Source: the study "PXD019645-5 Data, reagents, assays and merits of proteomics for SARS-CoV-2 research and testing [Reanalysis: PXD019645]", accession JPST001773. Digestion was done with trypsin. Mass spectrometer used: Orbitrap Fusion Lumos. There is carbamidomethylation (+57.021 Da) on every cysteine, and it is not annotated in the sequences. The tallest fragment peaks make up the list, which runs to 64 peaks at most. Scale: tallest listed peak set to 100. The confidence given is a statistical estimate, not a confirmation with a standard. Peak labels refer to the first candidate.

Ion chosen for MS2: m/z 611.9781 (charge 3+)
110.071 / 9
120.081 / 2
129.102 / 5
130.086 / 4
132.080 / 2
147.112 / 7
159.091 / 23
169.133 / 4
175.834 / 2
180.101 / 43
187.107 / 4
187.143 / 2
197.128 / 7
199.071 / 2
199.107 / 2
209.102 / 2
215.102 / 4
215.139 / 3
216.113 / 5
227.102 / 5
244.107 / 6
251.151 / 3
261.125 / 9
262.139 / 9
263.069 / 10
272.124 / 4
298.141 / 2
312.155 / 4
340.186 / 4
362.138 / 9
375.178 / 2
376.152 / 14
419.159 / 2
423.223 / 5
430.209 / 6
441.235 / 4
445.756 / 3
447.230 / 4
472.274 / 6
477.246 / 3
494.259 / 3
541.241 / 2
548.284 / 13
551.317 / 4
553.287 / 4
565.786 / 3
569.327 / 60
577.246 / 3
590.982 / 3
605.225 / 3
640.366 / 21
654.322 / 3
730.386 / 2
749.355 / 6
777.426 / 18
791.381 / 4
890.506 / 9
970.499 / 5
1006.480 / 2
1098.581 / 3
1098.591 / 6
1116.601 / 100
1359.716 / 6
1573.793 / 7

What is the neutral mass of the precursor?
A neutral mass of 1832.912 Da follows from (m/z − 1.00728) × 3.

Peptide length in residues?
A total of 16 residues.

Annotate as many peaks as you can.
y1 +K (147.112) | y2 +D (262.139) | y4 +PL (472.274) | y5 +P (569.327) | y6 +A (640.366) | y7 +H (777.426) | y8 +L (890.506) | y8++ (445.756) | y10 +PE (1116.601) | y14 (1573.793) | b2 +IM[Oxidation] (261.125) | b3 +D (376.152) | y1-H2O (129.102) | y1-NH3 (130.086) | y5-H2O (551.317) | y10-H2O (1098.591) | b2-CH4SO (197.128) | b3-CH4SO (312.155) | b6-CH4SO (654.322) | int DV-CO (187.107) | int PE-CO (199.107) | int HA (209.102) | int DV (215.102) | int GW-CO (216.113) | int PE (227.102) | int GW (244.107) | int LH (251.151) | int M[Oxidation]D (263.069) | int DVG (272.124) | int PEL (340.186) | int M[Oxidation]DV (362.138) | int M[Oxidation]DVG (419.159) | int PPLD (423.223) | int PELH (477.246) | int PELHA (548.284) | immonium H (110.071) | immonium W (159.091)

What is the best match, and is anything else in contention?
IM[Oxidation]DVGWPELHAPPLDK (0.99)

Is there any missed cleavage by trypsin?
No, none.

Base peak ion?
That peak, m/z 1116.601, is y10: the last 10 residues (PELHAPPLDK), charge 1+.